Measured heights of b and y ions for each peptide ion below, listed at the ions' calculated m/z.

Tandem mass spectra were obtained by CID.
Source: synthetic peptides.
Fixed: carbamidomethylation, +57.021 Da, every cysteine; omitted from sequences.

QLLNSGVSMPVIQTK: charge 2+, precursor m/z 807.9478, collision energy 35
799.43;999 b8,903.50;639 y8,685.42;559 y6,1059.59;220 y10,1260.66;160 y12,
1146.62;140 y11,816.46;130 y7,1002.57;90 y9,1373.75;90 y13,489.30;80 y4,
376.22;70 y3,687.38;60 y13^2+,712.40;60 b7,930.47;60 b9,355.23;50 b3,
1239.68;50 b12,452.25;40 y8^2+,1126.59;30 b11,248.16;20 y2,469.28;20 b4,
556.31;20 b5,613.33;20 b6,1367.74;20 b13,242.15;10 b2,743.92;10 y14^2+,
1468.78;10 b14

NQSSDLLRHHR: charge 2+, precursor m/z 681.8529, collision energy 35
416.26;999 y6^2+,1188.59;913 b10,449.24;457 y3,417.17;400 b4,645.28;314 b6,
831.51;314 y6,594.80;285 b10^2+,457.74;257 b8^2+,914.47;257 b8,532.20;228 b5,
624.83;200 y10^2+,1051.53;200 b9,312.18;171 y2,243.11;114 b2,517.29;114 y8^2+,
560.80;114 y9^2+,605.34;114 y4,473.77;86 y7^2+,1120.60;86 y9,330.14;57 b3,
359.71;57 y5^2+,526.27;57 b9^2+,718.42;57 y5,946.53;57 y7,1033.56;57 y8

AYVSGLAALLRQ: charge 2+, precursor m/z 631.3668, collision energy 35
1115.66;999 b11,558.33;599 b11^2+,600.38;340 y5,959.56;280 b10,416.26;270 y3,
303.18;260 y2,846.47;240 b9,591.31;190 b6,671.42;190 y6,529.35;180 y4,
733.39;180 b8,662.35;160 b7,928.56;140 y9,514.32;80 y10^2+,841.53;80 y8,
784.50;50 y7,1027.63;50 y10,235.11;40 b2,334.18;40 b3,478.23;40 b5,
595.85;40 y11^2+,421.21;30 b4,464.78;20 y9^2+

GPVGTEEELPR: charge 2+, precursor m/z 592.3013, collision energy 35
799.35;999 b8,930.45;931 y8,563.79;454 y10^2+,772.38;386 y6,912.43;363 b9,
386.70;318 y6^2+,272.17;272 y2,643.34;250 y5,873.43;227 y7,385.26;204 y3,
514.30;159 y4,1029.52;159 y9,254.15;136 b3,515.26;114 y9^2+,541.26;68 b6,
175.12;45 y1,311.17;45 b4,412.22;45 b5,322.17;23 y5^2+,670.30;23 b7,
1009.48;23 b10

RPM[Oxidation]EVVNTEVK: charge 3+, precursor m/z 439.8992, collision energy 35
364.69;999 b6^2+,315.16;765 b5^2+,590.31;765 y5,532.77;691 y9^2+,421.71;518 b7^2+,
689.38;518 y6,254.16;419 b2,629.31;407 b5,530.24;271 b4,586.29;222 b10^2+,
476.27;160 y4,295.66;136 y5^2+,345.20;136 y6^2+,375.22;123 y3,394.73;123 y7^2+,
728.38;123 b6,536.76;111 b9^2+,472.24;99 b8^2+,401.20;74 b3,147.11;62 y1,
246.18;62 y2,238.64;49 y4^2+,201.10;25 b3^2+,788.45;25 y7

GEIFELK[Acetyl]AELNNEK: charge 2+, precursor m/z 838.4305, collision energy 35
817.41;999 y7,746.37;629 y6,987.51;609 y8,504.24;549 y4,1172.62;539 b10,
689.35;490 b6,859.46;480 b7,617.33;460 y5,930.49;440 b8,1059.54;430 b9,
1100.59;340 y9,390.20;220 y3,1229.64;220 y10,1286.66;220 b11,1529.75;140 b13,
576.27;100 b5,745.40;100 y12^2+,1376.71;100 y11,1400.71;100 b12,300.16;40 b3,
447.22;40 b4,276.16;30 y2,643.83;30 b11^2+,550.80;20 y9^2+,765.38;20 b13^2+,
615.32;10 y10^2+,809.92;10 y13^2+

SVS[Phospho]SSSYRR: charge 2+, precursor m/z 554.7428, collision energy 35
378.19;999 y6^2+,461.69;470 y7^2+,755.38;110 y6,175.12;80 y1,334.68;80 y5^2+,
528.17;80 b5,467.69;70 b8^2+,934.37;60 b8,354.11;50 b3,581.32;50 y4,
668.35;50 y5,494.28;40 y3,922.38;40 y7,187.11;30 b2,331.22;30 y2,
511.23;20 y8^2+,291.16;10 y4^2+,615.20;10 b6

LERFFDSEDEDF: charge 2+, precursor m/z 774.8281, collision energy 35
692.29;999 b11^2+,693.37;290 b5,808.40;240 b6,1024.47;230 b8,1268.54;200 b10,
634.78;130 b10^2+,1139.50;120 b9,281.11;110 y2,546.30;90 b4,570.25;90 b9^2+,
741.26;80 y6,895.43;80 b7,856.28;70 y7,399.24;60 b3,1383.57;60 b11,
525.18;50 y4,410.16;40 y3,654.23;40 y5,1306.52;40 y10,243.13;30 b2,
718.29;30 y11^2+,1150.42;30 y9,653.76;20 y10^2+,1003.35;20 y8,448.22;10 b7^2+